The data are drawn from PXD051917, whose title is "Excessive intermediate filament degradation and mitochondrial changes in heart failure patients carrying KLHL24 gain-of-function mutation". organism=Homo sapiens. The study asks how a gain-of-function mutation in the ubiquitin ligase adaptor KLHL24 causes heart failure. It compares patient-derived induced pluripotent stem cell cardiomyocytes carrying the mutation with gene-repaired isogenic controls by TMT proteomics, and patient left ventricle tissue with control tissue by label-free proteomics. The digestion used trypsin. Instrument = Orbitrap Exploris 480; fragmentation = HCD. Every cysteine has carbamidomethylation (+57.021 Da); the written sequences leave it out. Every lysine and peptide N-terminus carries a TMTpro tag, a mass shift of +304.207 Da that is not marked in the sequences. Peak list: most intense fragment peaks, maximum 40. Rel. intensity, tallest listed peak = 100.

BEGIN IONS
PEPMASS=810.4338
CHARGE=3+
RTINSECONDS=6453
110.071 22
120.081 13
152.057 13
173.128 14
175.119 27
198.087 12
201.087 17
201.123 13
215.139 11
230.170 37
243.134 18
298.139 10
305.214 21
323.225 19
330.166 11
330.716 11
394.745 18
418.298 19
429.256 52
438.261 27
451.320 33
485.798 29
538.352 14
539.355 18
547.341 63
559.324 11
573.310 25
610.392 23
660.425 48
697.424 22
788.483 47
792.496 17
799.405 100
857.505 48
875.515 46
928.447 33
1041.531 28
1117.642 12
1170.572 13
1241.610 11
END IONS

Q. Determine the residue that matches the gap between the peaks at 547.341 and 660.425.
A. The interval measures 113.084 and matches leucine or isoleucine (L/I), residue mass 113.084.

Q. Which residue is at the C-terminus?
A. Arginine (R)

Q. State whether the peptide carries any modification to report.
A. No, there is none to report.

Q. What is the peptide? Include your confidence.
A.
* LELQSLEAAEIEPEAQAQR - 0.99

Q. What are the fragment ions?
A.
internal-SL-CO: 173.128
y1: 175.119
internal-EA: 201.087
internal-SL: 201.123
internal-EL-CO: 215.139
internal-EL: 243.134
internal-PEA: 298.139
intact tag: 305.214
internal-SLE: 330.166
b1: 418.298
b2: 547.341
y5: 573.310
b3: 660.425
b4: 788.483
y7: 799.405
b5-H2O: 857.505
b5: 875.515
y8: 928.447
y9: 1041.531
b7: 1117.642
y10: 1170.572
y11: 1241.610

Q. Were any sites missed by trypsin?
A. Count: 0.

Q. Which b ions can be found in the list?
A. b1, b2, b3, b4, b5 and b7.

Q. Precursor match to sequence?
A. Calculated m/z 810.4330 implies an error of +1.0 ppm.

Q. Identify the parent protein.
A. Serine/threonine-protein kinase 11-interacting protein (STK11IP, Q8N1F8), residues 580 to 598.